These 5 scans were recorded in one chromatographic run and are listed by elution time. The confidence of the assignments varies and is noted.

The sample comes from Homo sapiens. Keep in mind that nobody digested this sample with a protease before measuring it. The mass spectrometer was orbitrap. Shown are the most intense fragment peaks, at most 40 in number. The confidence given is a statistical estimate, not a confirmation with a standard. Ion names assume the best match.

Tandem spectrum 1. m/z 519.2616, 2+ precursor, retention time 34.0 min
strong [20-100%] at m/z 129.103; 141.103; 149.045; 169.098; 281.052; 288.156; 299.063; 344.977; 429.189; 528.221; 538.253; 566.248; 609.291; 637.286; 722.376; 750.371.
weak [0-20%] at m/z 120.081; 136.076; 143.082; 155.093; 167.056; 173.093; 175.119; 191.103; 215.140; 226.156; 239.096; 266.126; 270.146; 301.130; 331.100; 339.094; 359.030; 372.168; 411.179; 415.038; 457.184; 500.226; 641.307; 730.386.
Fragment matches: 191.103 -> y2; 288.156 -> y3; 266.126 -> b2; 429.189 -> b3; 566.248 -> b4; 637.286 -> b5; 750.371 -> b6; 173.093 -> y2-18; 270.146 -> y3-18; 411.179 -> b3-18; 538.253 -> a4; 609.291 -> a5; 722.376 -> a6; 372.168 -> internal YHA; 500.226 -> internal QYHA; 136.076 -> imm. Y
Proposed peptide: HQYHALPAT - highly likely, 95%

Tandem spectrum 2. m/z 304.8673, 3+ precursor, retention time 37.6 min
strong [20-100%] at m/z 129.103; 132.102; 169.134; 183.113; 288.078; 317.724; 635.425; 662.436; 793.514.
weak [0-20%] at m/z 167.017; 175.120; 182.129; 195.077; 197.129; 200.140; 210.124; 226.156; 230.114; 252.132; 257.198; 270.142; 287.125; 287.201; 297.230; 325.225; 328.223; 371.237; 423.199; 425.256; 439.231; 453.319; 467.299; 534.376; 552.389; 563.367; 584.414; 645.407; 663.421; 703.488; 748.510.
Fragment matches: no ion series assigned
Proposed peptide: no peptide assigned

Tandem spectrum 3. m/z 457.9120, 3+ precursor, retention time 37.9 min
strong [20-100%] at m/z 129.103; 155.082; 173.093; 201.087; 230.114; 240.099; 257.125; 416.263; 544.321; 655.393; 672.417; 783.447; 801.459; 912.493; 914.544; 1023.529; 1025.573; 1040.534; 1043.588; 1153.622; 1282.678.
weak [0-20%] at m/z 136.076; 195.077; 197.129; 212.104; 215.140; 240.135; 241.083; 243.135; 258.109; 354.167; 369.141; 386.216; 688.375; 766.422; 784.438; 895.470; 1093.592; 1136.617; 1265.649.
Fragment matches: 416.263 -> y3; 544.321 -> y4; 672.417 -> y5; 801.459 -> y6; 914.544 -> y7; 1043.588 -> y8; 201.087 -> b2; 243.135 -> y2-17; 655.393 -> y5-17; 783.447 -> y6-18; 784.438 -> y6-17; 1025.573 -> y8-18; 1282.678 -> y10-18; 173.093 -> a2; 230.114 -> internal EQ-28; 240.099 -> internal EQ-18; 258.109 -> internal EQ
Proposed peptide: AEQELEKQRQL - highly likely, 90%

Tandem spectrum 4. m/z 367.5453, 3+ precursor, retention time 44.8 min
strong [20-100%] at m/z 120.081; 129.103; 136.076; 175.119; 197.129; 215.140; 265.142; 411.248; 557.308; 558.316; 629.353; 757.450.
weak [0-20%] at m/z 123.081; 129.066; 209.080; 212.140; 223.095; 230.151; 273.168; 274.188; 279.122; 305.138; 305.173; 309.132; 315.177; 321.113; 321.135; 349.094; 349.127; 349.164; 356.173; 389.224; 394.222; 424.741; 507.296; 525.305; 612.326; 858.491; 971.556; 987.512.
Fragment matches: 175.119 -> y1; 274.188 -> y2; 411.248 -> y3; 558.316 -> y4; 629.353 -> y5; 315.177 -> y5(2+); 757.450 -> y6; 858.491 -> y7; 394.222 -> y3-17; 612.326 -> y5-17; 525.305 -> b5-18; 215.140 -> a2; 212.140 -> internal TK-18; 230.151 -> internal TK; 356.173 -> internal AFH; 120.081 -> imm. F
Proposed peptide: EITKAFHVR - almost certain, 99%

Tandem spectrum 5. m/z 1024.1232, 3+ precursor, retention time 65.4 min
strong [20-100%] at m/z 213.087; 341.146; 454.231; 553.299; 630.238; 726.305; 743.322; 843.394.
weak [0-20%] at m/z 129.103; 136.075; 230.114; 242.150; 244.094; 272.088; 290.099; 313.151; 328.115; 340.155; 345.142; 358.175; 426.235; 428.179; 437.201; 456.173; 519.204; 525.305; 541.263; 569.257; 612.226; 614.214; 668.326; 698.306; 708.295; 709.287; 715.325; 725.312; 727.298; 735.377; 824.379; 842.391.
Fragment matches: no ion series assigned
Proposed peptide: unknown